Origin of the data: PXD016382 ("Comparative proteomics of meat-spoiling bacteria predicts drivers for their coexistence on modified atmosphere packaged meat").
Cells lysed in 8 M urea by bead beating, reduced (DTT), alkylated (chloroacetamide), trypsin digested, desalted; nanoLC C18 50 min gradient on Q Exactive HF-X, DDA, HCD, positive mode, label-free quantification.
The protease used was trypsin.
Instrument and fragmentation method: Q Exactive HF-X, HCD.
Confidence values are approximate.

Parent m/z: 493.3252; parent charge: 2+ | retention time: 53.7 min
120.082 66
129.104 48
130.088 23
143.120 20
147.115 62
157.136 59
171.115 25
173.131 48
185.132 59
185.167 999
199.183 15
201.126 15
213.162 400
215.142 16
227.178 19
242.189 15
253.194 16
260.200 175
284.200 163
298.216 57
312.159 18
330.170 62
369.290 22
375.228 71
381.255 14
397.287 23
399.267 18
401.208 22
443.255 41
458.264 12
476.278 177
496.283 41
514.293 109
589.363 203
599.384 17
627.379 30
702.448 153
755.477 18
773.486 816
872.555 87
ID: LVALITDLK (99%)
Mass error: +14.1 ppm; Explained intensity: 91%; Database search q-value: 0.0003; Neutral mass: 984.636 Da; Order not shown by the fragments: none
Marked peaks: 129.10 is y1-H2O; 130.09 is y1-NH3; 143.12 is internal VA-CO; 147.12 is y1; 157.14 is internal AL-CO; 171.12 is internal VA; 185.13 is internal AL; 185.17 is a2; 199.18 is internal LI-CO; 213.16 is b2; 215.14 is internal IT; 227.18 is internal LI; 242.19 is y2-H2O; 260.20 is y2; 284.20 is b3; 298.22 is internal ALI; 312.16 is internal ITD-H2O; 330.17 is internal ITD; 369.29 is a4; 375.23 is y3; 397.29 is b4; 399.27 is internal ALIT; 443.26 is internal LITD; 458.26 is y4-H2O; 476.28 is y4; 589.36 is y5; 702.45 is y6; 755.48 is y7-H2O; 773.49 is y7; 872.56 is y8